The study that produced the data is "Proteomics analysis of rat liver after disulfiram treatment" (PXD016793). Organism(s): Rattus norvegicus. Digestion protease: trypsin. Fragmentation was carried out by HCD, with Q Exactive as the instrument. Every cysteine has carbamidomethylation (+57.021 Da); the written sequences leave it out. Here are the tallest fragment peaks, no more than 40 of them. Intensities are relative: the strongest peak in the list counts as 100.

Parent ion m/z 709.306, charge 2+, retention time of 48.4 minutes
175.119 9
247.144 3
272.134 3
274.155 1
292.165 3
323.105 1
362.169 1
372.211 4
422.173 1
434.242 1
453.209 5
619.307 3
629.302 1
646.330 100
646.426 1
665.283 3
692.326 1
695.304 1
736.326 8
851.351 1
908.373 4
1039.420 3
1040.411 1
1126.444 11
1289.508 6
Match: KYSMGDAPDYDR
Estimated confidence: secure
Matched intensity: 33%
Cleavages seen: 9 of 11
Precursor neutral mass: 1416.597 Da
Stretches of unproven order: P8-D9, Y10-D11
Ions assigned:
175.119: y1
272.134: y2-H2O
274.155: b2-H2O
292.165: b2
362.169: b3-NH3
453.209: y3
665.283: y5
736.326: y6
851.351: y7
908.373: y8
1039.420: y9
1126.444: y10
1289.508: y11